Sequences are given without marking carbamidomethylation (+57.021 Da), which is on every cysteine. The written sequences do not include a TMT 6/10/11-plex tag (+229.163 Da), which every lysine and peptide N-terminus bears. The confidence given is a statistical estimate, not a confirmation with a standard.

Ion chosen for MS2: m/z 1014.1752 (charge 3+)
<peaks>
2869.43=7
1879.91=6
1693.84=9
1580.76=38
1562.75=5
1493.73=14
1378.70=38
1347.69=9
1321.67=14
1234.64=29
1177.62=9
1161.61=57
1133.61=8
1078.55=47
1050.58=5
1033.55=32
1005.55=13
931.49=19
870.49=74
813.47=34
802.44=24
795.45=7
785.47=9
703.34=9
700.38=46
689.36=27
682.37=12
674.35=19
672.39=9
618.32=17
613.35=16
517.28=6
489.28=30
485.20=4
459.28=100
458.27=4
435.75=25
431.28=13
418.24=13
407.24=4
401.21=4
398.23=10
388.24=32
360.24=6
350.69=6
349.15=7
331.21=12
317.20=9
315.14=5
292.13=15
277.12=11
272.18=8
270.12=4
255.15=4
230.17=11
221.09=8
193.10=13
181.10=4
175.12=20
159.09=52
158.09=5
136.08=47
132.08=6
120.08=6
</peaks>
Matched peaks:
| m/z | ion |
|---|---|
| 175.12 | y1 |
| 331.21 | y3 |
| 418.24 | y4 |
| 489.28 | y5 |
| 618.32 | y6 |
| 689.36 | y7 |
| 802.44 | y8 |
| 931.49 | y9 |
| 1078.55 | y10 |
| 1177.62 | y11 |
| 1234.64 | y12 |
| 1321.67 | y13 |
| 1378.70 | y14 |
| 1493.73 | y15 |
| 1580.76 | y16 |
| 1693.84 | y17 |
| 1879.91 | y18 |
| 317.20 | b1 |
| 388.24 | b2 |
| 459.28 | b3 |
| 613.35 | b5 |
| 700.38 | b6 |
| 813.47 | b7 |
| 870.49 | b8 |
| 1033.55 | b9 |
| 1161.61 | b10 |
| 1347.69 | b11 |
| 158.09 | y1-17 |
| 401.21 | y4-17 |
| 1562.75 | y16-18 |
| 682.37 | b6-18 |
| 795.45 | b7-18 |
| 360.24 | a2 |
| 431.28 | a3 |
| 672.39 | a6 |
| 785.47 | a7 |
| 1005.55 | a9 |
| 1133.61 | a10 |
| 193.10 | internal-GY-28 |
| 221.09 | internal-GY |
| 277.12 | internal-FE |
| 292.13 | internal-YQ |
| 315.14 | internal-QW |
| 349.15 | internal-GYQ |
| 120.08 | immonium F |
| 136.08 | immonium Y |
| 159.09 | immonium W |
| 230.17 | tag ion |
Likeliest peptide: SAAPGSLGYQWLSDGSGVFEIAEASGVR
Estimated confidence: almost certain
Other contenders: none close
PTMs: only the fixed ones; Theoretical neutral mass: 3039.5141 Da; Error: -3.4 ppm; Matched intensity: 89%; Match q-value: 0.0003; From protein: Heat shock protein 75 kDa, mitochondrial (TRAP1, Q12931); Location: 221-248; Organism: Homo sapiens; Residues the ladder does not order: P4-G5, G26-V27

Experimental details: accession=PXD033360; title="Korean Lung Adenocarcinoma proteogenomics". The sample comes from Homo sapiens. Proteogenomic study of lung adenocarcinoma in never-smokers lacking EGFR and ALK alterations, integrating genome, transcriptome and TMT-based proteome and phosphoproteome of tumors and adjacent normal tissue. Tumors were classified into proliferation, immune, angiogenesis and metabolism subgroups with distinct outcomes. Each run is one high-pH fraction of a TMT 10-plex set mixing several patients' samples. The sample: material: lung tissue; clinical group: never-smoker lung adenocarcinoma without EGFR or ALK alteration; extract: tryptic peptides, high-pH reversed-phase fraction, global proteome; fraction: 18. Protein cleavage by trypsin. Data were collected with HCD fragmentation on Q Exactive.